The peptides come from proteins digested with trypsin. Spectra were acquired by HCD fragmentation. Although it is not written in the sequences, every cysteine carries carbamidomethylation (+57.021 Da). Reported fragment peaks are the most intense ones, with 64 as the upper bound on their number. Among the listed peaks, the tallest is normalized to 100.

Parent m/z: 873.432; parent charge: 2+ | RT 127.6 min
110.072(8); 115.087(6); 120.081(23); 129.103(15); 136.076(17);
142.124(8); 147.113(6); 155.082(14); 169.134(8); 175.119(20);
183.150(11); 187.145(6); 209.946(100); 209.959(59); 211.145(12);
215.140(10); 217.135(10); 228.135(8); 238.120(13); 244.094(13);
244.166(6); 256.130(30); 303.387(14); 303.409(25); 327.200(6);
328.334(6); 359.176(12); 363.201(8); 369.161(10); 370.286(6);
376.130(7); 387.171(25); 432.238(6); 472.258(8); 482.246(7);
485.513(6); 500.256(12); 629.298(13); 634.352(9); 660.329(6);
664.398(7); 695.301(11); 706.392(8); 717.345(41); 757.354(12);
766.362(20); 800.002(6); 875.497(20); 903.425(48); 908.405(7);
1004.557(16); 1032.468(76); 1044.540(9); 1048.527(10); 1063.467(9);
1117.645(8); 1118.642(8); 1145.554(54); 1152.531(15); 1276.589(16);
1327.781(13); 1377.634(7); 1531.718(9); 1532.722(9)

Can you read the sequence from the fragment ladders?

Neutral precursor mass: 1744.849 Da, from m/z 873.432 at charge 2+.

Start at 19.018 (water plus a proton) and follow the y series from the C-terminus:
y1 175.119: +156.101 = R
y3 432.238: +257.119 = a mass that would fit A + W, or E + K, or E + Q
y5 660.329: +228.091 = a mass that would fit M + P, or N + N
y6 717.345: +57.016 = G
y7 903.425: +186.080 = W
y8 1032.468: +129.043 = E
y9 1145.554: +113.086 = L/I
y10 1276.589: +131.035 = M
y11 1377.634: +101.045 = T
y13 1531.718: +154.084 = a mass that would fit G + P
Between the last y ion and the whole peptide (MH+): 214.14 = a mass that would fit L/I + T

That gives (214.14 Da)(154.084 Da)TMLEWG(228.091 Da)(257.119 Da)R; these steps do not settle the rest. Each L may be isoleucine.

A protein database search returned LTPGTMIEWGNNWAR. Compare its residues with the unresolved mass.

LT accounts for the 214.14 gap (calc. 214.132).
PG accounts for the 154.084 gap (calc. 154.074).
NN accounts for the 228.091 gap (calc. 228.086).
WA accounts for the 257.119 gap (calc. 257.116).
Whole peptide: calculated 1744.836 Da, measured 1744.849.

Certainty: high
Ions assigned:
- 1032.468: y8
- 1145.554: y9
- 903.425: y7
- 717.345: y6
- 256.130: internal TPG
- 387.171: internal PGTM
- 766.362: y13^2+
- 175.119: y1
- 1276.589: y10
- 238.120: internal TPG-H2O
- 629.298: internal PGTMIE
- 757.354: y13-H2O^2+
- 500.256: internal PGTMI
- 215.140: b2
- 1532.722: y13 M+1
- 1531.718: y13
- 1377.634: y11
- 660.329: y5
- 187.145: a2
- 432.238: y3